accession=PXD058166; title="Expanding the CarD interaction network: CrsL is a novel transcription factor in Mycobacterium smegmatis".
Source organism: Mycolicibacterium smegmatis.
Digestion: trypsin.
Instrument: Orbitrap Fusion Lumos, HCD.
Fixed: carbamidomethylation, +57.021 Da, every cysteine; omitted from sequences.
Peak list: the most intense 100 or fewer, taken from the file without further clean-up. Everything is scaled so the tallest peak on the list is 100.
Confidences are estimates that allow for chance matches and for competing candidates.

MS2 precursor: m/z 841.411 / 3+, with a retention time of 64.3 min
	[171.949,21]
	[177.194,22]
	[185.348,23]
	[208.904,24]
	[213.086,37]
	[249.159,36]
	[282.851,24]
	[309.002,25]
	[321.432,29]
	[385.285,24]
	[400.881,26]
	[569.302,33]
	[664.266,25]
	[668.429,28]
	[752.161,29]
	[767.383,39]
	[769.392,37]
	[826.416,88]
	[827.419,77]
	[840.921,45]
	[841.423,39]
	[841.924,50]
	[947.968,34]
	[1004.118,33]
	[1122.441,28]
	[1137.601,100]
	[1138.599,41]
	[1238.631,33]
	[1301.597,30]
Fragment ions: 769.39 -> y6, 826.42 -> y7, 1137.60 -> y10, 569.30 -> y10++, 249.16 -> a2, 827.42 -> y7 isotope, 1138.60 -> y10 isotope
Likeliest peptide: YLNPDVELDNPDPTIGFNYLGR (low)
Observed mass: 2521.211 Da